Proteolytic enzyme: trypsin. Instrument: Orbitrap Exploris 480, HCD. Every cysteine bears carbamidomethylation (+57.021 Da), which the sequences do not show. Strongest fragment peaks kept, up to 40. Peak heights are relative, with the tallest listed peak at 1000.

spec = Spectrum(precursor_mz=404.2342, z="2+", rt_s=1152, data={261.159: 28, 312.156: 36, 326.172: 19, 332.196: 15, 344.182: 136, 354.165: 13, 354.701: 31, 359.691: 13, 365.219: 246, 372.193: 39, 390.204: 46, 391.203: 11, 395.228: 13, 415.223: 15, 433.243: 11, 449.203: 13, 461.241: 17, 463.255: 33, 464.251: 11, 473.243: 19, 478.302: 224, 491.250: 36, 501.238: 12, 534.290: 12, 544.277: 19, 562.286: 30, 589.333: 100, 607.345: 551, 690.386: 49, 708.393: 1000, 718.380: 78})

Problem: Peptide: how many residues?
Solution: 7 residues in total.

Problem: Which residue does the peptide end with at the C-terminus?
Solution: The residue is lysine (K).

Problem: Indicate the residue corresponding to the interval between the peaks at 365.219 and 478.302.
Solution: The gap amounts to 113.083; the matching residue is leucine or isoleucine (L/I) at residue mass 113.084.

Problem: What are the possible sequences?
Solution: VTELFAK
Match confidence: near certain
Close rivals: none

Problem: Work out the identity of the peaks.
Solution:
internal LF	261.159
b3-H2O	312.156
internal TEL-H2O	326.172
internal LFA	332.196
internal TEL	344.182
y6^2+	354.701
y3	365.219
internal ELF-H2O	372.193
internal ELF	390.204
precursor-H2O^2+	395.228
internal ELFA	461.241
y4	478.302
internal TELF	491.250
y5-H2O	589.333
y5	607.345
y6-H2O	690.386
y6	708.393

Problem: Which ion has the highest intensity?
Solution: The ion y6 gives the peak at m/z 708.393; it corresponds to the last 6 residues (TELFAK), charge 1+.